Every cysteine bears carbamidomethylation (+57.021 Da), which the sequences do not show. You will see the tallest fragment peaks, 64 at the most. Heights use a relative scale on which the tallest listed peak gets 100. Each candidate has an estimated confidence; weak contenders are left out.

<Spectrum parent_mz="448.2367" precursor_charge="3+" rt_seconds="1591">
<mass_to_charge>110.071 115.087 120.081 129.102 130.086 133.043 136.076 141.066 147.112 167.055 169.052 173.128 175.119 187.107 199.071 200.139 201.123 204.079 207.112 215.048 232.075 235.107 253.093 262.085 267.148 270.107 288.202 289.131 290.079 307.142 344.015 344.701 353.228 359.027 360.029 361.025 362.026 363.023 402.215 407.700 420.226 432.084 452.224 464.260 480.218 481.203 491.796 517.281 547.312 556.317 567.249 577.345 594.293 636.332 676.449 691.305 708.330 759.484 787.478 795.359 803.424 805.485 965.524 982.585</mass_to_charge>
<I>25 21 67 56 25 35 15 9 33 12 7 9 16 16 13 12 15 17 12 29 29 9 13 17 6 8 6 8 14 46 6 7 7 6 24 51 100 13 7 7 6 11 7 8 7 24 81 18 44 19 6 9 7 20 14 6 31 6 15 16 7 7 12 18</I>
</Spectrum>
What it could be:
1) ACEPVRIPLCK - 0.99
Mods: only the fixed ones
Theoretical neutral mass: 1341.6897 Da
Precursor mass error: -1.1 ppm
Explained intensity: 39%
Backbone bonds with an ion: 7 of 10
Neutral mass: 1341.688 Da
Peaks accounted for:
y1-H2O 129.102
y1-NH3 130.086
Imm-C(cam) 133.043
y1 147.112
a2 204.079
b2 232.075
y2-H2O 289.131
y2 307.142
internal PVR 353.228
y3-H2O 402.215
y3 420.226
y8^2+ 491.796
y4 517.281
y9-H2O^2+ 547.312
y9^2+ 556.317
y10^2+ 636.332
internal PVRIPL 676.449
y8 982.585

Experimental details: This sample is of Homo sapiens origin. Fragmented using HCD.